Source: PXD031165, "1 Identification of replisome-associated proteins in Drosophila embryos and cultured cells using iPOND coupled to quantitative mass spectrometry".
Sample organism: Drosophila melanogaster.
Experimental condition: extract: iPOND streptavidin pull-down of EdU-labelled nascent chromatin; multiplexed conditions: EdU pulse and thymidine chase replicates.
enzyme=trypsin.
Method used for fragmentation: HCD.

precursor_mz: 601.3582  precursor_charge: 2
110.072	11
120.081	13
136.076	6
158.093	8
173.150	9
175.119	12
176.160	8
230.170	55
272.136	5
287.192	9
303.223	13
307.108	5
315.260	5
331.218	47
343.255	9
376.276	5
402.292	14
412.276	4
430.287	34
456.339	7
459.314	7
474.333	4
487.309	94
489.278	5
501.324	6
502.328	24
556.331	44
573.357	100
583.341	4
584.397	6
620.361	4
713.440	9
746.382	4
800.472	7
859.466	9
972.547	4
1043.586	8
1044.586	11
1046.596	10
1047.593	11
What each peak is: y1+ +R = 175.119; y5+ = 489.278; y7+ +QE = 746.382; y8+ +L = 859.466; b1+ +[TMT6plex]-L = 343.255; b2+ +L = 456.339; b3+ +Q = 584.397; b4+ +E = 713.440; b5+ +S = 800.472; y1-NH3+ = 158.093; y3-NH3+ = 272.136; a1+ = 315.260; cleaved tag = 230.170
Candidate peptides:
- [TMT6plex]-LLQESLGGR (prob. 90%)
Modified residues: a TMT 6/10/11-plex tag on the N-terminus
Elemental formula: C49[13C]4H93N14[15N]O16
Theoretical neutral mass: 1200.7029 Da
Error: -0.9 ppm
Explained intensity: 22%
Bond coverage: 6 of 8
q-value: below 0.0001
Taxon: Drosophila melanogaster
Neutral mass: 1200.702 Da
Order taken from the database: L6-G8